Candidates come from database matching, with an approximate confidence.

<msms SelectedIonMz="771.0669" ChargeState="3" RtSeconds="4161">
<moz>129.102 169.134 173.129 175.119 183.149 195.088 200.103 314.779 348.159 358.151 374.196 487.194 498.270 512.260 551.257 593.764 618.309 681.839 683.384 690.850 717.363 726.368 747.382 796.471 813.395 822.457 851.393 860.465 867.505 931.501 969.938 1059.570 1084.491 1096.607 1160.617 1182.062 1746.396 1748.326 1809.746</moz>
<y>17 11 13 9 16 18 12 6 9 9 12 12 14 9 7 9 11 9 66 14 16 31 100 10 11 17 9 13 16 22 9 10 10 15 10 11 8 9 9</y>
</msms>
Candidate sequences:
* HGYEKPTPIQTQAIPAIM[+15.9949]SGR [very high]
Modified residues: oxidation on M18 | Elemental formula: C101H163N29O31S | Monoisotopic mass: 2310.1791 Da | Intensity explained: 70% | Backbone bonds with an ion: 10 of 20 | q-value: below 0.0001 | Protein: Probable ATP-dependent RNA helicase DDX46 (DDX46, Q7L014) | Protein positions: 390-410 | Neutral mass: 2310.179 Da | Order not shown by the fragments: H1-G2, K5-T7, P8-Q10, P15-G20
Fragment annotation:
- 175.119: y1
- 195.088: b2
- 200.103: internal-QA
- 348.159: b6-NH3 2+
- 358.151: b3
- 374.196: y7 2+
- 487.194: b4
- 618.309: b11-NH3 2+
- 681.839: b12-H2O 2+
- 683.384: y7-CH4SO
- 690.850: b12 2+
- 717.363: b13-H2O 2+
- 726.368: b13 2+
- 747.382: y7
- 796.471: y8-CH4SO
- 813.395: b7
- 860.465: y8
- 867.505: y9-CH4SO
- 931.501: y9
- 1059.570: y10
- 1096.607: y11-CH4SO
- 1160.617: y11

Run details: Biological source: Homo sapiens. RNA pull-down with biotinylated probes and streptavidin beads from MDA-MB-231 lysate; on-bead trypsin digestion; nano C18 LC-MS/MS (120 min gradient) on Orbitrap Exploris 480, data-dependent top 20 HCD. Protease used: trypsin. Tandem mass spectra were obtained on Orbitrap Exploris 480 by means of HCD fragmentation.